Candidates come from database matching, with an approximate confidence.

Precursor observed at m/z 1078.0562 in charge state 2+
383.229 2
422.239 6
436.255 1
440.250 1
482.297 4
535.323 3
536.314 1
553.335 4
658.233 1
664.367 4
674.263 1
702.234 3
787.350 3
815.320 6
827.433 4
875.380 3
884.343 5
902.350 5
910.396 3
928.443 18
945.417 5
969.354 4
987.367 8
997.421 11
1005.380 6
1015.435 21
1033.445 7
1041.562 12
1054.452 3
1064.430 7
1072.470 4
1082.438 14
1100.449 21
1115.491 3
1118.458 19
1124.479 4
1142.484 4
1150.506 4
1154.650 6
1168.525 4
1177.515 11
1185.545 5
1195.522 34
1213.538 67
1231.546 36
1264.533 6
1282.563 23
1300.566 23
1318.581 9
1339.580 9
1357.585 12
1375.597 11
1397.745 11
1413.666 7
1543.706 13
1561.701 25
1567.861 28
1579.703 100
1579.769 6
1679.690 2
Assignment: DNSTAVGLNEILTYSFVSPK
Reliability: 90%
PTMs: none
Precursor mass error: +6.2 ppm
Bond coverage: 6 of 19
Protein match: Phenylalanine--tRNA ligase beta subunit (pheT, Q189P6)
Protein positions: 507-526
Protein's organism: Clostridioides difficile
Observed mass: 2154.098 Da
Peak annotations:
ion	m/z
y(6)	664.367
y(7) +Y	827.433
y(9) +LT	1041.562
y(10) +I	1154.650
y(12) +NE	1397.745
y(14) +GL	1567.861

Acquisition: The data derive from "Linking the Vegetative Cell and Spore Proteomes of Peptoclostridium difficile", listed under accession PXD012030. The sample was sourced from Clostridioides difficile 630. Recorded for this sample: strain: 630; method: 15N metabolic labelling; ZIC-HILIC fractionation; nanoLC FT-ICR MS/MS. Proteolysis was carried out with trypsin.